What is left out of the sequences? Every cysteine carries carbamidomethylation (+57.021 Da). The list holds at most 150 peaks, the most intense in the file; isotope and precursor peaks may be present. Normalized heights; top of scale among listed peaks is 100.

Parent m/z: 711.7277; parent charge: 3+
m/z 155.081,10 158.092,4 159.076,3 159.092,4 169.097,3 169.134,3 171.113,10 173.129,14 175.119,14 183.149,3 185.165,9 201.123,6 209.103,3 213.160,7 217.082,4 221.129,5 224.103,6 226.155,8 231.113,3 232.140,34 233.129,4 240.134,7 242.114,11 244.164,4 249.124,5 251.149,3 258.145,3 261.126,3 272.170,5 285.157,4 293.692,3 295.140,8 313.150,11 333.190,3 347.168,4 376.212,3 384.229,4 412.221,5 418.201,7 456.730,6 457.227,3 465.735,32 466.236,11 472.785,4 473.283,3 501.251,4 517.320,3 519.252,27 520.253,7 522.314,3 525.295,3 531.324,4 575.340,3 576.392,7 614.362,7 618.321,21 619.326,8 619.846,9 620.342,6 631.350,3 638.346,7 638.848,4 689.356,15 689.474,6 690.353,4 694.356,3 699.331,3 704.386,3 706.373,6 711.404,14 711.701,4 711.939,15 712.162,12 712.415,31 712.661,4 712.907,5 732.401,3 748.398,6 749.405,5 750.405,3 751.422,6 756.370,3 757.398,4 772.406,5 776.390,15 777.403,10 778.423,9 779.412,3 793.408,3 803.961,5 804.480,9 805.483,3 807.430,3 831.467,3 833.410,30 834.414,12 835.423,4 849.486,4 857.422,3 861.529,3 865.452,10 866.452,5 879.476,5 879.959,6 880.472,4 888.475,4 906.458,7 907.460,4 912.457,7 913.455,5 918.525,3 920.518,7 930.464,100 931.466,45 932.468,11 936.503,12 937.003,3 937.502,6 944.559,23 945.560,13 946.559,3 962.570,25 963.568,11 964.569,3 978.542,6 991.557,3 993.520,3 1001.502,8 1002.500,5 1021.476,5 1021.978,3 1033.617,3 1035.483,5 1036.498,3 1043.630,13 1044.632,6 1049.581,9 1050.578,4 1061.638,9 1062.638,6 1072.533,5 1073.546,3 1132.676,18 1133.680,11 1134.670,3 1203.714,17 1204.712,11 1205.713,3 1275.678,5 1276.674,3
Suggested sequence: LVLLHLDGTVAAPGSAVTADGR, 0.99
Modifications: none
Calculated mass: 2132.1590 Da
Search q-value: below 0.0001
Species: Frankia alni
Neutral mass: 2132.161 Da
Residues whose order the peaks leave open: L1-V2, L3-H5, D7-G8
Fragment annotation: 155.081 -> PG internal, 158.092 -> y1-NH3, 159.076 -> GT internal, 169.097 -> AP internal, 171.113 -> VA internal, 173.129 -> TV-CO internal, 175.119 -> y1, 185.165 -> a2, 201.123 -> TV internal, 213.160 -> b2, 224.103 -> PGS-H2O internal, 232.140 -> y2, 240.134 -> AAP internal, 242.114 -> PGS internal, 251.149 -> LH internal, 258.145 -> GTV internal, 313.150 -> APGS internal, 347.168 -> y3, 412.221 -> PGSAV internal, 418.201 -> y4, 456.730 -> y10-H2O^2+, 457.227 -> y10-H2O^2+ 13C, 465.735 -> y10^2+, 466.236 -> y10^2+ 13C, 472.785 -> b9-H2O^2+, 473.283 -> b9-H2O^2+ 13C, 501.251 -> y11^2+, 519.252 -> y5, 520.253 -> y5 13C, 522.314 -> b10-H2O^2+, 531.324 -> b10^2+, 576.392 -> b5, 618.321 -> y6, 619.326 -> y6 13C, 689.356 -> y7, 689.474 -> b6, 690.353 -> y7 13C, 776.390 -> y8, 833.410 -> y9, 834.414 -> y9 13C, 835.423 -> y9 13C2, 849.486 -> b18-H2O^2+, 861.529 -> b8, 912.457 -> y10-H2O, 913.455 -> y10-H2O 13C, 930.464 -> y10, 931.466 -> y10 13C, 932.468 -> y10 13C2, 944.559 -> b9-H2O, 945.560 -> b9-H2O 13C, 946.559 -> b9-H2O 13C2, 962.570 -> b9, 963.568 -> b9 13C, 964.569 -> b9 13C2, 1001.502 -> y11, 1002.500 -> y11 13C, 1043.630 -> b10-H2O, 1044.632 -> b10-H2O 13C, 1061.638 -> b10, 1062.638 -> b10 13C, 1072.533 -> y12, 1073.546 -> y12 13C, 1132.676 -> b11, 1133.680 -> b11 13C, 1203.714 -> b12, 1204.712 -> b12 13C, 1205.713 -> b12 13C2

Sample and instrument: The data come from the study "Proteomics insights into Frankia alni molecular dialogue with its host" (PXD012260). The sample was obtained from Frankia alni ACN14a. The sample: strain: ACN14a. Digestion enzyme: trypsin. The peptides were measured on Q Exactive.